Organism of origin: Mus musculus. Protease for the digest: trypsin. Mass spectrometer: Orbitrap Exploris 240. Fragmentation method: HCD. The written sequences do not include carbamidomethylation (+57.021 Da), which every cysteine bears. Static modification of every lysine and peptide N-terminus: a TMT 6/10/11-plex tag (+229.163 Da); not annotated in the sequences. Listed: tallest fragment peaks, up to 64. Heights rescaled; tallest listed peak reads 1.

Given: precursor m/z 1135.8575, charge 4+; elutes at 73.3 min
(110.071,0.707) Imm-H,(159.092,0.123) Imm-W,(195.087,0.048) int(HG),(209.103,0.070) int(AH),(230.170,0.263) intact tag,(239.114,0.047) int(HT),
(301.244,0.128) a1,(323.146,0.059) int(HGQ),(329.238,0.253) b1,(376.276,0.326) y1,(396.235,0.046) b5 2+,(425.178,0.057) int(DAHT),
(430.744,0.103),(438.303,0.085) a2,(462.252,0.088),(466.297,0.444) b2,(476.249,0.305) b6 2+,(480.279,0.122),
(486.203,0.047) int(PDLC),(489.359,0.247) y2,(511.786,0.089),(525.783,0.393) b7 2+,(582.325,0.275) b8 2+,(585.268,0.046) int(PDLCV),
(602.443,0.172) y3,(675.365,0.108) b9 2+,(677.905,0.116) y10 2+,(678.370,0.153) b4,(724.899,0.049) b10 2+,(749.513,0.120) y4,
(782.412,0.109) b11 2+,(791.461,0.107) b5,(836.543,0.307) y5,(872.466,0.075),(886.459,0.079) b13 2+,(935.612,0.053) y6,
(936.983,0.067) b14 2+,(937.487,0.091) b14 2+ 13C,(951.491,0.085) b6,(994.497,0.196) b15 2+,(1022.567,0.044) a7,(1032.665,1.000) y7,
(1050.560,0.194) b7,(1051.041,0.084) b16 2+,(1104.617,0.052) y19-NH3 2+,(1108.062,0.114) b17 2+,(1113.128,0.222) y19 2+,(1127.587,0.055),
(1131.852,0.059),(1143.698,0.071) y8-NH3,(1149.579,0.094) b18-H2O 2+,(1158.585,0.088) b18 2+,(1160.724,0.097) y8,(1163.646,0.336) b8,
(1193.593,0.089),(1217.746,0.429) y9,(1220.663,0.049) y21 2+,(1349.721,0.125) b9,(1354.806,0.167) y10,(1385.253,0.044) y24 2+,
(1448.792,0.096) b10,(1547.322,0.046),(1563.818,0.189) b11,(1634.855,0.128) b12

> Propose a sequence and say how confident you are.
VHPDLCVIWVDAHTDINTPLTTSSGNLHGQPVSFLLK, almost certain, 99%